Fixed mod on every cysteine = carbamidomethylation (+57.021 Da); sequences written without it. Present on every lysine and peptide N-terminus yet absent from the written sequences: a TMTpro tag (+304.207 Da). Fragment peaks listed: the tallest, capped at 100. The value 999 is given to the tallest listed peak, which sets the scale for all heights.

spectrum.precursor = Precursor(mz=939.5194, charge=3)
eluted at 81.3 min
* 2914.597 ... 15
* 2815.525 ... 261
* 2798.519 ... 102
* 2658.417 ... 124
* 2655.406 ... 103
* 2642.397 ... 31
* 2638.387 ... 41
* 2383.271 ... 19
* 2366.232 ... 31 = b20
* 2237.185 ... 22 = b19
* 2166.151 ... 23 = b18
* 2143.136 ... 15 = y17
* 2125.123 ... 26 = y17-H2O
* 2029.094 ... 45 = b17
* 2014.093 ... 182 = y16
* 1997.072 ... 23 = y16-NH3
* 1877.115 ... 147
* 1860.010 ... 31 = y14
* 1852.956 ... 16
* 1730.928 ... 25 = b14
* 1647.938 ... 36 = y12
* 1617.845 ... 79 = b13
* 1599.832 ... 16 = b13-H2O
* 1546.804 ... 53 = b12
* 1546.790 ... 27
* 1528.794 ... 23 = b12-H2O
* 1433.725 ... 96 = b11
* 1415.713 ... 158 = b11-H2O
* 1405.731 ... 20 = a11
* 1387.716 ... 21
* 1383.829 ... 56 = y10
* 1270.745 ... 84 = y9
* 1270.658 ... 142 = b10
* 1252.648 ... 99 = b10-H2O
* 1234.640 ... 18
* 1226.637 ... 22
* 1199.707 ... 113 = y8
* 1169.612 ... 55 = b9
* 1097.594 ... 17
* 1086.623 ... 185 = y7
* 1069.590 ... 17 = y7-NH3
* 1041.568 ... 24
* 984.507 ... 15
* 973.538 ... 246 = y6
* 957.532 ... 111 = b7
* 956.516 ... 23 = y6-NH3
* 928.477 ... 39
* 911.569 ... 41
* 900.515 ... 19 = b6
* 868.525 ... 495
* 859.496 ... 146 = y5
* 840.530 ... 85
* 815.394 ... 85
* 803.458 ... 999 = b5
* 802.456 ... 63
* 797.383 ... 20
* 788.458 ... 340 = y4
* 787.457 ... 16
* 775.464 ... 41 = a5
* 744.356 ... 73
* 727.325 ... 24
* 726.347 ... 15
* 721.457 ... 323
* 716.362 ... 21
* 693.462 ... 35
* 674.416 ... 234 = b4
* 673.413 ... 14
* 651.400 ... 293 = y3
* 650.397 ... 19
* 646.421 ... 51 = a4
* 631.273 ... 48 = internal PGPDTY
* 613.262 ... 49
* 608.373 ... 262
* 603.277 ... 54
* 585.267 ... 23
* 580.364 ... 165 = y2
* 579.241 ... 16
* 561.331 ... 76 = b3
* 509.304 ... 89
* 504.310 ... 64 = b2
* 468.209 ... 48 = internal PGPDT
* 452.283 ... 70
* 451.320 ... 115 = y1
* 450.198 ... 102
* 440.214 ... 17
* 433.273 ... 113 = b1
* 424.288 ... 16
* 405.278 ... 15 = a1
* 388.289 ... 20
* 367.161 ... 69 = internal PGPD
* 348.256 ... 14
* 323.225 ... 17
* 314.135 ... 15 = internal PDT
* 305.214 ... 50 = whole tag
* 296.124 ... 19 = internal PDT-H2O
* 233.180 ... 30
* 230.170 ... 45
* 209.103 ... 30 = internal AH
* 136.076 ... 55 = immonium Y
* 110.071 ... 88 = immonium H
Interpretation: QAGIEPGPDTYLALLNAHAEK 0.99
PTMs: only the fixed ones; Molecular formula: C114[13C]14H204N28[15N]4O38; Theoretical neutral mass: 2815.5365 Da; Intensity explained: 62%; Cleavages seen: 19 of 20; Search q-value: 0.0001; Source protein: Leucine-rich PPR motif-containing protein, mitochondrial (Lrpprc, Q5SGE0); Taxon: Rattus norvegicus; Observed mass: 2815.536 Da

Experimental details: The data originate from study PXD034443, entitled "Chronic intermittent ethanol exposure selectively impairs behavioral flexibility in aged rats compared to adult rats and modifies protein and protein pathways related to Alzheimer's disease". Species: Rattus norvegicus. The peptides come from proteins digested with trypsin. The mass spectrometer used for acquisition was Q Exactive HF.